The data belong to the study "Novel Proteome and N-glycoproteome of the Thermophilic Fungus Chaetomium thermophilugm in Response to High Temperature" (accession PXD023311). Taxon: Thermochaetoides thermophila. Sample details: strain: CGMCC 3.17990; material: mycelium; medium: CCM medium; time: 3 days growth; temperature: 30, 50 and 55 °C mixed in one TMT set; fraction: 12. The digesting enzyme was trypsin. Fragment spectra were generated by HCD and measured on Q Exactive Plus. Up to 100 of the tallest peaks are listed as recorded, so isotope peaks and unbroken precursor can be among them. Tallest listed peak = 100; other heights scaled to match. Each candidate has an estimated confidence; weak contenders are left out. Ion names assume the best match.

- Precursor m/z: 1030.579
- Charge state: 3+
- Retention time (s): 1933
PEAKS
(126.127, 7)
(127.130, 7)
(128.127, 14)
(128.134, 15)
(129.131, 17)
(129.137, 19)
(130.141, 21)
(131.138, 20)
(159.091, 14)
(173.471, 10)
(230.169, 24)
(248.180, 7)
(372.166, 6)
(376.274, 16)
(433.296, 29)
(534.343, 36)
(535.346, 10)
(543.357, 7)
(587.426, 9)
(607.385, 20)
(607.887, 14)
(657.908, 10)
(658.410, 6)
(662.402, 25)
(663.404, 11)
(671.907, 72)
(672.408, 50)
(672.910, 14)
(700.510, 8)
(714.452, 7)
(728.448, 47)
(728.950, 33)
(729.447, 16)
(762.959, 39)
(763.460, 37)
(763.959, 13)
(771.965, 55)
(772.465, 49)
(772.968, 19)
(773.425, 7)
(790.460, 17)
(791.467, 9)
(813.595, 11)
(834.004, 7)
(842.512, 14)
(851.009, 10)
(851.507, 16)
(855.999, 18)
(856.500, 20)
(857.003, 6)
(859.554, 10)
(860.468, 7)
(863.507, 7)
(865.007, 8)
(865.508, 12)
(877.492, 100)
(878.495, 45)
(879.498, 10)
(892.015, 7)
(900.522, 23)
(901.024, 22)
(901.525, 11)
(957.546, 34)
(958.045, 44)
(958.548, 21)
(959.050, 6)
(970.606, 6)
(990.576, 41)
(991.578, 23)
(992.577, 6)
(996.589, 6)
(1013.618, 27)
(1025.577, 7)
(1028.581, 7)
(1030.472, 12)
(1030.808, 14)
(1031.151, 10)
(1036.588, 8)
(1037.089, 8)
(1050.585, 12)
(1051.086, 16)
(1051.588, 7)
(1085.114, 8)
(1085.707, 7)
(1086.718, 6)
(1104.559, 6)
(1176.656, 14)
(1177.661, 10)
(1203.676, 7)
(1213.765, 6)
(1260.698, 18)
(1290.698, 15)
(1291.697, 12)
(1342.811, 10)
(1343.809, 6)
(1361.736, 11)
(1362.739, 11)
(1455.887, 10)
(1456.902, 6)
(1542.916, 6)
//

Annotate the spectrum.
376.274 (y1) | 433.296 (y2) | 534.343 (y3) | 662.402 (y4) | 790.460 (y5) | 877.492 (y6) | 990.576 (y7) | 1176.656 (y8) | 1290.698 (y9) | 1361.736 (y10) | 587.426 (b1) | 700.510 (b2) | 813.595 (b3) | 1085.707 (b6) | 543.357 (b6^2) | 1213.765 (b7) | 607.385 (b7^2) | 1342.811 (b8) | 671.907 (b8^2) | 1455.887 (b9) | 728.448 (b9^2) | 1542.916 (b10) | 771.965 (b10^2) | 865.007 (b11^2) | 900.522 (b12^2) | 957.546 (b13^2) | 1050.585 (b14^2) | 860.468 (y6-17) | 762.959 (b10-18^2) | 855.999 (b11-18^2) | 892.015 (b12-17^2) | 372.166 (internal WAN) | 159.091 (Imm-W) | 230.169 (cleaved tag) | 126.127 (reporter ion) | 127.130 (reporter ion) | 128.127 (reporter ion) | 128.134 (reporter ion) | 129.131 (reporter ion) | 129.137 (reporter ion) | 130.141 (reporter ion) | 131.138 (reporter ion) | 535.346 (y3 13C) | 607.887 (b7^2 13C) | 663.404 (y4 13C) | 672.408 (b8^2 13C) | 672.910 (b8^2 13C2) | 728.950 (b9^2 13C) | 729.447 (b9^2 13C2) | 763.460 (b10-18^2 13C) | 763.959 (b10-18^2 13C2) | 772.465 (b10^2 13C) | 772.968 (b10^2 13C2) | 791.467 (y5 13C) | 856.500 (b11-18^2 13C) | 857.003 (b11-18^2 13C2) | 865.508 (b11^2 13C) | 878.495 (y6 13C) | 879.498 (y6 13C2) | 901.024 (b12^2 13C) | 901.525 (b12^2 13C2) | 958.045 (b13^2 13C) | 958.548 (b13^2 13C2) | 959.050 (b13^2 13C3) | 991.578 (y7 13C) | 992.577 (y7 13C2) | 1051.086 (b14^2 13C) | 1051.588 (b14^2 13C2) | 1086.718 (b6 13C) | 1177.661 (y8 13C) | 1291.697 (y9 13C) | 1343.809 (b8 13C) | 1362.739 (y10 13C) | 1456.902 (b9 13C)

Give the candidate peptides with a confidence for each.
(+229.16)-K(+229.16)ILSGQQELSWANWISQQTGK(+229.16)
Assignment confidence: high, 99%

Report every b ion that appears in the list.
b1, b2, b3, b6, b7, b8, b9, b10, b11, b12, b13 and b14.

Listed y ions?
y1, y2, y3, y4, y5, y6, y7, y8, y9 and y10.

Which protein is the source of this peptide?
Uncharacterized protein (CTHT_0011220, G0S0U0, Chaetomium thermophilum), residues 183 to 203.

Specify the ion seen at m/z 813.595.
Peak m/z 813.595 -> b3: the first 3 residues (KIL), charge 1+.